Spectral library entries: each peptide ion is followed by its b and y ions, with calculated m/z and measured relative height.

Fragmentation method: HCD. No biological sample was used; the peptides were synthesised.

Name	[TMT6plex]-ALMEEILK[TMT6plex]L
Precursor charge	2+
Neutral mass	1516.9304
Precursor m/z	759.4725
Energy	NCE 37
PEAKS
301.207 : 1000 "b1";
803.417 : 1000 "b5";
414.291 : 840 "b2";
693.925 : 810 "b8²⁺";
916.501 : 720 "b6";
489.360 : 630 "y2";
602.444 : 530 "y3";
674.374 : 480 "b4";
1029.585 : 460 "b7";
545.332 : 430 "b3";
1104.654 : 360 "y7";
1217.738 : 320 "y8";
715.528 : 300 "y4";
973.613 : 300 "y6";
844.570 : 270 "y5"

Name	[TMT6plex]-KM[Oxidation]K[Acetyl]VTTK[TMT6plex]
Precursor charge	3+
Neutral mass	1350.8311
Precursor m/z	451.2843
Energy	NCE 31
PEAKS
578.371 : 1000 "y3";
338.207 : 570 "b3²⁺";
477.323 : 380 "y2";
376.276 : 300 "y1";
505.301 : 220 "b2";
675.406 : 170 "b3";
677.440 : 150 "y4";
424.276 : 50 "y5²⁺";
438.265 : 40 "b5²⁺";
774.474 : 40 "b4";
847.545 : 40 "y5";
387.741 : 30 "b4²⁺";
289.689 : 20 "y3²⁺"

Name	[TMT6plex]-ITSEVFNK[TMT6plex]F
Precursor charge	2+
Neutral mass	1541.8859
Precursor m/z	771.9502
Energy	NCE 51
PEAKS
660.377 : 1000 "b4";
343.254 : 730 "b1";
444.302 : 470 "b2";
531.334 : 450 "b3";
759.445 : 190 "b5";
523.344 : 160 "y2";
637.387 : 100 "y3";
784.456 : 60 "y4";
906.513 : 50 "b6"

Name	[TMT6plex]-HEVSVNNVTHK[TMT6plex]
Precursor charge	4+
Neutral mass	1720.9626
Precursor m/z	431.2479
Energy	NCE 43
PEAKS
367.229 : 1000 "b1";
376.276 : 800 "y1";
496.272 : 630 "b2";
513.335 : 460 "y2";
614.382 : 350 "y3";
257.171 : 250 "y2²⁺";
248.639 : 190 "b2²⁺";
184.118 : 150 "b1²⁺";
595.340 : 130 "b3";
682.372 : 130 "b4";
341.690 : 120 "b4²⁺";
307.695 : 90 "y3²⁺";
298.174 : 80 "b3²⁺";
448.245 : 40 "b6²⁺";
713.451 : 40 "y4";
781.441 : 30 "b5";
895.484 : 30 "b6";
357.229 : 20 "y4²⁺";
471.272 : 20 "y6²⁺";
564.322 : 10 "y8²⁺";
827.494 : 10 "y5"

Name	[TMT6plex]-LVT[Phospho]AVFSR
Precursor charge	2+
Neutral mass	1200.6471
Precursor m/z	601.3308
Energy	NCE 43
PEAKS
343.254 : 1000 "b1";
175.119 : 870 "y1";
442.323 : 350 "b2";
579.325 : 340 "y5";
409.219 : 270 "y3";
262.151 : 210 "y2";
508.288 : 100 "y4";
793.442 : 30 "b5"

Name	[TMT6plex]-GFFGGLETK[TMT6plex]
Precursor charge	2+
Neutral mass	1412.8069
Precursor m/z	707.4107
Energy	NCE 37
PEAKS
434.260 : 1000 "b2";
477.323 : 990 "y2";
833.493 : 850 "y6";
937.498 : 800 "b7";
287.192 : 790 "b1";
376.276 : 750 "y1";
695.371 : 670 "b5";
980.561 : 560 "y7";
581.328 : 540 "b3";
808.456 : 540 "b6";
606.366 : 500 "y3";
638.350 : 400 "b4";
776.472 : 370 "y5";
1038.546 : 250 "b8";
1127.630 : 220 "y8";
719.450 : 210 "y4"

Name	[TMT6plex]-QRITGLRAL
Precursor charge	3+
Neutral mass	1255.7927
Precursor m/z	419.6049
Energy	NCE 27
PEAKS
257.669 : 1000 "b2²⁺";
358.229 : 1000 "b1";
529.346 : 1000 "y5";
630.393 : 1000 "y6"

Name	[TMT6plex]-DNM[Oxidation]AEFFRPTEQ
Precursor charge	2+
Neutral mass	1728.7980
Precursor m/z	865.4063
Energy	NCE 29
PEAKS
345.197 : 1000 "b1";
474.219 : 630 "y4";
147.076 : 380 "y1";
628.800 : 350 "b8²⁺";
924.457 : 330 "y7";
459.240 : 310 "b2";
806.355 : 250 "b5";
1124.537 : 180 "y9";
1053.500 : 140 "y8";
630.321 : 130 "y5";
777.389 : 120 "y6";
953.424 : 100 "b6";
606.275 : 90 "b3";
276.119 : 80 "y2";
677.313 : 70 "b4";
1100.492 : 50 "b7";
1385.615 : 50 "y11";
377.167 : 40 "y3";
727.850 : 30 "b10²⁺";
1271.573 : 30 "y10"

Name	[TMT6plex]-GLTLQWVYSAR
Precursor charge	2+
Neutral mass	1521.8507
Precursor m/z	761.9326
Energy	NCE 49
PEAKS
501.323 : 1000 "b3";
742.466 : 1000 "b5";
175.119 : 800 "y1";
287.192 : 750 "b1";
614.407 : 710 "b4";
400.276 : 530 "b2";
496.251 : 170 "y4";
928.545 : 150 "b6";
333.188 : 140 "y3";
246.156 : 130 "y2";
781.399 : 130 "y6";
595.320 : 90 "y5";
1022.542 : 60 "y8";
909.458 : 50 "y7"

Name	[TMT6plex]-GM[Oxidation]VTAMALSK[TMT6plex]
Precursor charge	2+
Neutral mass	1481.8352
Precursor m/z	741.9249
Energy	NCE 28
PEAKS
463.308 : 1000 "y2";
376.276 : 952 "y1";
647.429 : 714 "y4";
849.507 : 603 "y6";
778.469 : 571 "y5";
950.554 : 571 "y7";
576.392 : 476 "y3";
705.380 : 428 "b5";
533.295 : 413 "b3";
287.192 : 381 "b1";
434.227 : 333 "b2";
634.343 : 317 "b4";
836.421 : 317 "b6";
1020.542 : 302 "b8";
1049.623 : 270 "y8";
907.458 : 254 "b7";
1107.574 : 127 "b9"

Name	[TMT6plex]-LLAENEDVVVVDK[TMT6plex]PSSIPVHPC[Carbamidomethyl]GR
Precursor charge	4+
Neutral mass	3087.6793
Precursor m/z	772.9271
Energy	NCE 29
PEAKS
1014.531 : 1000 "b7";
939.017 : 806 "y15²⁺";
889.483 : 639 "y14²⁺";
822.404 : 611 "y7";
988.551 : 583 "y16²⁺";
782.435 : 528 "y12²⁺";
1113.599 : 444 "b8";
489.224 : 389 "y4";
656.418 : 389 "b4";
527.375 : 333 "b3";
839.948 : 306 "y13²⁺";
1206.605 : 306 "y11";
770.461 : 278 "b5";
411.706 : 250 "y7²⁺";
456.338 : 222 "b2";
1212.667 : 167 "b9";
899.504 : 139 "b6";
942.048 : 139 "b13²⁺";
313.645 : 111 "y5²⁺";
343.254 : 111 "b1";
626.283 : 111 "y5";
1095.599 : 111 "y18²⁺";
1038.085 : 83 "y17²⁺";
1077.607 : 83 "b16²⁺";
175.119 : 56 "y1";
603.806 : 56 "y11²⁺";
725.351 : 56 "y6";
935.488 : 56 "y8";
1022.520 : 56 "y9";
1134.149 : 56 "b17²⁺";
593.324 : 28 "y14³⁺";
659.370 : 28 "y16³⁺";
1232.209 : 28 "b19²⁺";
1525.831 : 28 "b12"

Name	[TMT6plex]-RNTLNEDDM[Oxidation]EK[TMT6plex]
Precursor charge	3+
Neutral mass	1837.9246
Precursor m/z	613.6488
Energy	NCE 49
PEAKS
376.276 : 1000 "y1";
536.783 : 680 "b7²⁺";
505.318 : 630 "y2";
594.296 : 610 "b8²⁺";
414.748 : 450 "b5²⁺";
301.185 : 280 "b3²⁺";
479.269 : 240 "b6²⁺";
386.271 : 170 "b1";
193.639 : 160 "b1²⁺";
828.489 : 150 "b5";
250.661 : 130 "b2²⁺";
357.727 : 110 "b4²⁺";
714.446 : 110 "b4";
601.362 : 90 "b3";
1072.558 : 90 "b7";
1187.585 : 90 "b8";
500.314 : 80 "b2";
957.531 : 40 "b6"

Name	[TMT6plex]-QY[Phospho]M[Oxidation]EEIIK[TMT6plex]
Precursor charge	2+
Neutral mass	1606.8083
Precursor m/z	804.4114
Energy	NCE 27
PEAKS
376.276 : 1000 "y1";
489.360 : 450 "y2";
1232.547 : 280 "b7";
358.229 : 260 "b1";
602.444 : 230 "y3";
731.486 : 140 "y4";
1119.463 : 140 "b6";
601.258 : 120 "b2";
877.336 : 100 "b4";
1006.379 : 100 "b5";
1250.594 : 80 "y7";
860.529 : 70 "y5"

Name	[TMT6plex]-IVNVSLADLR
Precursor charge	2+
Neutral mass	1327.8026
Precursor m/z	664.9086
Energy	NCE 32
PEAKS
288.203 : 1000 "y2";
1041.614 : 580 "b8";
343.254 : 220 "b1";
986.563 : 160 "y9";
175.119 : 90 "y1";
655.434 : 80 "b4";
442.323 : 70 "b2";
556.366 : 70 "b3";
742.466 : 60 "b5";
926.587 : 50 "b7";
855.550 : 40 "b6";
887.495 : 40 "y8";
674.383 : 30 "y6";
1154.698 : 30 "b9";
403.230 : 10 "y3";
773.452 : 10 "y7"